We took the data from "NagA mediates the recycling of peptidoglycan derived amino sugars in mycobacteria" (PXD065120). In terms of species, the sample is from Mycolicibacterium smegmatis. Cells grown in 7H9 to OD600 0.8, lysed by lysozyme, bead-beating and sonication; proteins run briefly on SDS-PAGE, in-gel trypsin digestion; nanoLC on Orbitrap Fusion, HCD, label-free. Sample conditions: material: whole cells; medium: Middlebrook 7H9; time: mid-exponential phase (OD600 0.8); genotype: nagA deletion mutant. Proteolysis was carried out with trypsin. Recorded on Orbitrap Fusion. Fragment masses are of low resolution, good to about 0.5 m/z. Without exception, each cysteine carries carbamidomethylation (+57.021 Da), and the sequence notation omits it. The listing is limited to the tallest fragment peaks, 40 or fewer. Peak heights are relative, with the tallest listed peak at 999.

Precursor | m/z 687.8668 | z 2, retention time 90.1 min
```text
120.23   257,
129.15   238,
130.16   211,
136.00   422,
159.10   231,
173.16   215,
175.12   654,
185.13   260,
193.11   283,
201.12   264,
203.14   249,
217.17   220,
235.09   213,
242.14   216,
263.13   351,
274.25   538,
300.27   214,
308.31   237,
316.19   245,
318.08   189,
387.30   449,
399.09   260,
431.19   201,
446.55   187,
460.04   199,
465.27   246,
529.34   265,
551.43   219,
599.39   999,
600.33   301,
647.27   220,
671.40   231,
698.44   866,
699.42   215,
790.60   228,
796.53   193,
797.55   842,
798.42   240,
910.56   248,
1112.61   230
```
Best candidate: FDSDLVVPDLVR
How sure: 0.99
Could also be: none in contention
Mods: none
Chemical formula: C62H99N15O20
Theoretical neutral mass: 1373.7191 Da
Species: Mycolicibacterium smegmatis
Order not fixed by the main ion series: F1-D2, S3-D4, P8-D9
Annotation: 175.12 (y1) | 235.09 (a2) | 263.13 (b2) | 274.25 (y2) | 387.30 (y3) | 465.27 (b4) | 599.39 (y5) | 600.33 (y5+i) | 698.44 (y6) | 699.42 (y6+i) | 797.55 (y7) | 798.42 (y7+i) | 910.56 (y8) | 1112.61 (y10)